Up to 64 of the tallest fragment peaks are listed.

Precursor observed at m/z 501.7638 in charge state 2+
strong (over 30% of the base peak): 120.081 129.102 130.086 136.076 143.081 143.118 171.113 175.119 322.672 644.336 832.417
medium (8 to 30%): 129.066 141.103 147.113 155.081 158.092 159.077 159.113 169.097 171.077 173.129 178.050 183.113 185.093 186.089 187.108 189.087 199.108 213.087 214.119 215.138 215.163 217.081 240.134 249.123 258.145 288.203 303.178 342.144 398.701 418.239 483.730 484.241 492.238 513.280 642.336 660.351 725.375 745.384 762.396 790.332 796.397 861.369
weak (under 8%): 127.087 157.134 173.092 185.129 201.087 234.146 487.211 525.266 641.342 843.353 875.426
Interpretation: AVSTPEVSGR (0.99)
Mods: none | Formula: C41H71N13O16 | Precursor mass error: -1.1 ppm | Share of listed intensity explained: 38% | Bond coverage: 5 of 9 | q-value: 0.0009
Ions assigned: 175.119 -> y1, 418.239 -> y4, 644.336 -> y6, 322.672 -> y6^2, 745.384 -> y7, 832.417 -> y8, 171.113 -> b2, 258.145 -> b3, 158.092 -> y1-NH3, 240.134 -> b3-H2O, 143.118 -> a2

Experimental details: Enzyme used for proteolysis: trypsin. The peptide ions were fragmented by HCD; the mass spectrometer was Q Exactive HF.